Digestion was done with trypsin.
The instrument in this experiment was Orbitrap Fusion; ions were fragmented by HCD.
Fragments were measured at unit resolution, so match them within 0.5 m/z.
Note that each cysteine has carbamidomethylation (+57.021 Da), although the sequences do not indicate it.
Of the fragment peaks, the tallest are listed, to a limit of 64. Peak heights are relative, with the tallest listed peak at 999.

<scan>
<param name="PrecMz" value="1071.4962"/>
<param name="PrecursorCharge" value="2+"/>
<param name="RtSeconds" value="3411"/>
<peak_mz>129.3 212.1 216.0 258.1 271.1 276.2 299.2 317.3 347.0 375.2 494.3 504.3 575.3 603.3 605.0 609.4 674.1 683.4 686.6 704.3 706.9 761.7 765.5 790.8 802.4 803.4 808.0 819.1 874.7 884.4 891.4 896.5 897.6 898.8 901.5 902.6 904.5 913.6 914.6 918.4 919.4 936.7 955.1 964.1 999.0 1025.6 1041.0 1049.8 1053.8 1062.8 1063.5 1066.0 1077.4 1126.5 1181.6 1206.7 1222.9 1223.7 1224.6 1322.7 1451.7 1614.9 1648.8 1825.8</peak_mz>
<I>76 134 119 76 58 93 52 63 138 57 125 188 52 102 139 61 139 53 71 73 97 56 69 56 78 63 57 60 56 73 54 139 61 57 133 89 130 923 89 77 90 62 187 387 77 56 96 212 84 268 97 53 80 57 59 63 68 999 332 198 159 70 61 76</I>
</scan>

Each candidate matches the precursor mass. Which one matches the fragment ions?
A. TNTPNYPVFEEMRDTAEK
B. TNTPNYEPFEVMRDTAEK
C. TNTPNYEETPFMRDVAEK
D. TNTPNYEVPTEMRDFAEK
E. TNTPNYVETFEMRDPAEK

Candidate D.

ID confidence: confident
Ion assignments: 1223.7: y10; 913.6: y15(2+); 964.1: y16(2+); 1224.6: y10 M+1; 1062.8: p-H2O(2+); 1322.7: y11; 955.1: y16-H2O(2+); 1451.7: y12; 896.5: y7; 674.1: b6-NH3; 347.0: y3; 901.5: b8-H2O; 904.5: y15-H2O(2+); 494.3: y4; 216.0: b2; 603.3: y10-H2O(2+); 276.2: y2; 919.4: b8; 902.6: b8-H2O M+1; 802.4: b7-H2O; 258.1: y2-H2O; 1825.8: y15; 129.3: y1-H2O; 1614.9: y13; 765.5: y6; 1206.7: y10-NH3; 317.3: b3; 897.6: y7 M+1; 1648.8: b14; 609.4: y5; 808.0: y13(2+); 1126.5: y9; 1025.6: y8; 891.4: a8; 299.2: b3-H2O